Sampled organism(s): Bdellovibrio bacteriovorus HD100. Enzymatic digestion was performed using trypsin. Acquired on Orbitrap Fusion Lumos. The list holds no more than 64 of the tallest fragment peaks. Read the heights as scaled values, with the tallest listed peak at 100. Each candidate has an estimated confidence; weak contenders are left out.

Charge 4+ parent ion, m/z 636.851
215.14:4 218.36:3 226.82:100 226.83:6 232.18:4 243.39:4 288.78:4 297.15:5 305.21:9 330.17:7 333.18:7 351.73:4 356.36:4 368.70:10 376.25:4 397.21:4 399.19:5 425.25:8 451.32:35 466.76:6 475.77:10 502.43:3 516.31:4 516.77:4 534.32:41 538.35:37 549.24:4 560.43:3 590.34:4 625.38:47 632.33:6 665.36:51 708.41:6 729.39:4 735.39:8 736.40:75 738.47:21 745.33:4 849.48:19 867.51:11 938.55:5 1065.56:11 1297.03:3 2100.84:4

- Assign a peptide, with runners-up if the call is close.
  1. [TMTpro]-ASAMAITDISNLNAELSSK[TMTpro] (confident)

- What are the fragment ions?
  736.40 [b5]; 665.36 [b4]; 625.38 [y3]; 534.32 [b3]; 538.35 [y2]; 451.32 [y1]; 738.47 [y4]; 849.48 [b6]; 1065.56 [b8]; 867.51 [y5]; 305.21 [intact tag]; 330.17 [int ITD]; 708.41 [a5]; 938.55 [y6]; 516.31 [b3-H2O]; 215.14 [int IT]; 376.25 [b1]

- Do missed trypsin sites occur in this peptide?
  The peptide contains none.

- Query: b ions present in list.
  b1, b3, b4, b5, b6 and b8.

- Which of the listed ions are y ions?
  y1, y2, y3, y4, y5 and y6.

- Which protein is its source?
  Cell wall surface anchor family protein (Bd2740, Q6MJN2), residues 260 to 278.